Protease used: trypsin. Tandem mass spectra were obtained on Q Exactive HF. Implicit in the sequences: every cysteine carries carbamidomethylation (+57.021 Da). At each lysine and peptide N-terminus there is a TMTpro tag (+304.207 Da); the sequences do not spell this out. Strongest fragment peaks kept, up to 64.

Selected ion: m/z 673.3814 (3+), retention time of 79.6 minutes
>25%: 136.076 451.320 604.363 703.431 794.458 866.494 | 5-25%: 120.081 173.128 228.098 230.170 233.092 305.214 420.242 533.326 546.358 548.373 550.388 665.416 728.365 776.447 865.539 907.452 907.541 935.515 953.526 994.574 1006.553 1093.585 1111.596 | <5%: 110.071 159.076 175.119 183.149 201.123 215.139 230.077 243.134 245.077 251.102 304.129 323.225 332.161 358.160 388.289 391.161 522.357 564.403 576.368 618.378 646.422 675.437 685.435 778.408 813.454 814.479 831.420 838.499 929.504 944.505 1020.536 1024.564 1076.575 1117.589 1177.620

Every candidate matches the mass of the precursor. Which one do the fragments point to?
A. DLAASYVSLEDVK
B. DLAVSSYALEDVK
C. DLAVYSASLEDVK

C
The b and y ions that match come to 11 for A, 10 for B and 14 for C.

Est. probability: 99%
Fragment annotation: 451.320 y(1), 550.388 y(2), 665.416 y(3), 794.458 y(4), 907.541 y(5), 994.574 y(6), 420.242 b(1), 533.326 b(2), 604.363 b(3), 703.431 b(4), 866.494 b(5), 953.526 b(6), 1024.564 b(7), 1111.596 b(8), 776.447 y(4)-H2O, 935.515 b(6)-H2O, 1006.553 b(7)-H2O, 1093.585 b(8)-H2O, 576.368 a(3), 675.437 a(4), 838.499 a(5), 159.076 int SA, 173.128 int SL-CO, 201.123 int SL, 215.139 int LE-CO, 233.092 int YS-H2O, 243.134 int LE, 245.077 int ED, 251.102 int YS, 358.160 int LED, 136.076 imm(Y), 305.214 cleaved tag